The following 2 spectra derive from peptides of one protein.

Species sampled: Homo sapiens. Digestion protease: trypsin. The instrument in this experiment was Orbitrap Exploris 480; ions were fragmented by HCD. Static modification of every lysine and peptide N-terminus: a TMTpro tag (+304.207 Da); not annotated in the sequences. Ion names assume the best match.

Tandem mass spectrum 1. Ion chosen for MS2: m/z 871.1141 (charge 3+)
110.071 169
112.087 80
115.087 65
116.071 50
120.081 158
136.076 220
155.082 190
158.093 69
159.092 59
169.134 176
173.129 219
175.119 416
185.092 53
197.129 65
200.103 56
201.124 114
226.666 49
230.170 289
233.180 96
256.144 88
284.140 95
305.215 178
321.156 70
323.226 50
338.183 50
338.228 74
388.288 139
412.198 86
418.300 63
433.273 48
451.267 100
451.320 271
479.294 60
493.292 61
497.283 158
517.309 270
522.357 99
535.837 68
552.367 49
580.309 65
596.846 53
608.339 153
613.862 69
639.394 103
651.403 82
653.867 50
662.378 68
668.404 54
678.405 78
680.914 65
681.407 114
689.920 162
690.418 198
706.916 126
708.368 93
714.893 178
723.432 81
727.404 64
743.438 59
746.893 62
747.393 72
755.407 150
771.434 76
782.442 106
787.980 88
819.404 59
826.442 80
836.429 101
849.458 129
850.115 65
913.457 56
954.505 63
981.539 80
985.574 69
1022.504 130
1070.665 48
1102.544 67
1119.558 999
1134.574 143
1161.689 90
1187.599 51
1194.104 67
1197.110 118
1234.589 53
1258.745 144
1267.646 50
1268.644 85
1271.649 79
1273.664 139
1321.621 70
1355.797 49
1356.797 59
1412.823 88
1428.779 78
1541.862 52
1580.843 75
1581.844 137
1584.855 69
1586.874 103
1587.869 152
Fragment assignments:
112.09  R-NH3 immonium
136.08  Y immonium
158.09  y1-NH3
159.09  W immonium
175.12  y1
305.22  cleaved tag
321.16  y2-NH3
338.18  y2
412.20  PWQ internal
418.30  b1
451.27  y3
580.31  y4
708.37  y5
743.44  b4-NH3
746.89  b11²⁺
747.39  b11²⁺ iso1
819.40  y6-NH3
836.43  y6
985.57  b7-CH4SO
1022.50  y7
1102.54  y8-NH3
1119.56  y8
1234.59  y9
1321.62  y10
1428.78  b11-CH4SO
Peptide: IREGM(+15.99)AALQSDPWQQELYR, 99%

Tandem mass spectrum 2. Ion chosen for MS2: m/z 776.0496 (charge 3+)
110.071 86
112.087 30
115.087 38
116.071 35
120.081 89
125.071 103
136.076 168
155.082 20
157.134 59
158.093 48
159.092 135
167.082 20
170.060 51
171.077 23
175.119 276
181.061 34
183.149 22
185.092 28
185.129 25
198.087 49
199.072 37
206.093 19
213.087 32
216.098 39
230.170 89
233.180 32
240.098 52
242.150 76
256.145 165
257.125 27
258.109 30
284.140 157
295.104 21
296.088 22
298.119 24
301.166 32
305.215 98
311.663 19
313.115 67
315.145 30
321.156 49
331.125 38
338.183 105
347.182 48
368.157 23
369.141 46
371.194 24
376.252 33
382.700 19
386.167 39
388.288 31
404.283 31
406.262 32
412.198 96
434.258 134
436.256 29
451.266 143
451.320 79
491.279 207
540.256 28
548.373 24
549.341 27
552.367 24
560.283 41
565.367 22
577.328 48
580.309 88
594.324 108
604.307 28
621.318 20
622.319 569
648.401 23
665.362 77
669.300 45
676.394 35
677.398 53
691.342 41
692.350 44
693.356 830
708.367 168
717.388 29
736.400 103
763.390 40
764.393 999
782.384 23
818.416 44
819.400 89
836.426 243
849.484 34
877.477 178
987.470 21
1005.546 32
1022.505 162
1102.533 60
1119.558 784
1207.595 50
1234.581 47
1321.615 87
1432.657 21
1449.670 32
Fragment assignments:
112.09  R-NH3 immonium
136.08  Y immonium
157.13  AL-CO internal
158.09  y1-NH3
159.09  W immonium
175.12  y1
185.09  DP-CO internal
185.13  AL internal
198.09  QS-H2O internal
213.09  DP internal
216.10  QS internal
240.10  QE-H2O internal
242.15  LQ internal
256.15  PW-CO internal
257.13  QQ internal
258.11  QE internal
284.14  PW internal
305.22  cleaved tag
313.12  QSD-H2O internal
315.15  WQ internal
321.16  y2-NH3
331.13  QSD internal
338.18  y2
368.16  QQE-H2O internal
371.19  QEL internal
386.17  QQE internal
406.26  a1
412.20  PWQ internal
434.26  b1
451.27  y3
491.28  b2
540.26  PWQQ internal
560.28  y8²⁺
580.31  y4
594.32  a3
604.31  b3-H2O
622.32  b3
665.36  a4
669.30  PWQQE internal
691.34  y5-NH3
693.36  b4
708.37  y5
736.40  a5
764.39  b5
782.38  PWQQEL internal
818.42  y6-H2O
819.40  y6-NH3
836.43  y6
849.48  a6
877.48  b6
1022.51  y7
1102.53  y8-NH3
1119.56  y8
1207.60  b9
1234.58  y9
1321.62  y10
1432.66  y11-NH3
1449.67  y11
Peptide: EGMAALQSDPWQQELYR, 99%

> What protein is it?
Very long-chain specific acyl-CoA dehydrogenase, mitochondrial (ACADVL, P49748).

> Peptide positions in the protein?
IREGMAALQSDPWQQELYR (614-632), EGMAALQSDPWQQELYR (616-632).

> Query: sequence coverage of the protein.
Covered residues: 19/655 (3%).